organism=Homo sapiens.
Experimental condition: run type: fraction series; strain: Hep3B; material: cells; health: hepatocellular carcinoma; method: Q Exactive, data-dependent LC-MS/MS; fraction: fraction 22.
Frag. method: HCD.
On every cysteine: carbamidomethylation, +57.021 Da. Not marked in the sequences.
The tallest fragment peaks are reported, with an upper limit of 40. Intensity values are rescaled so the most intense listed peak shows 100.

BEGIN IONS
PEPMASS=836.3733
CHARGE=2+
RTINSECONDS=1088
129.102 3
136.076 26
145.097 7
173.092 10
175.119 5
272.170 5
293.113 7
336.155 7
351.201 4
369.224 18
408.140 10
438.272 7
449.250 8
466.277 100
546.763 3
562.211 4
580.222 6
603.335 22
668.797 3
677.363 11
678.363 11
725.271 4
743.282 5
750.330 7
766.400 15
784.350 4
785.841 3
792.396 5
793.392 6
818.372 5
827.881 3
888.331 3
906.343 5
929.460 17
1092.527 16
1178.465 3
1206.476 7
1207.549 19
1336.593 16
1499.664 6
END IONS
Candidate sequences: {"TAYEDYYYHPPPR": "99%"}
Modifications: none; Elemental formula: C79H102N18O23; Protein's organism: Homo sapiens; Precursor neutral mass: 1670.732 Da
Assignments:
136.076: Imm-Y
145.097: a2
173.092: b2
175.119: y1
272.170: y2
293.113: int YE
336.155: b3
369.224: y3
408.140: int YED
449.250: y4-NH3
466.277: y4
546.763: y8^2
562.211: b5-H2O
580.222: b5
603.335: y5
668.797: y10^2
725.271: b6-H2O
743.282: b6
750.330: y11^2
766.400: y6
785.841: y12^2
888.331: b7-H2O
906.343: b7
929.460: y7
1092.527: y8
1206.476: b9
1207.549: y9
1336.593: y10
1499.664: y11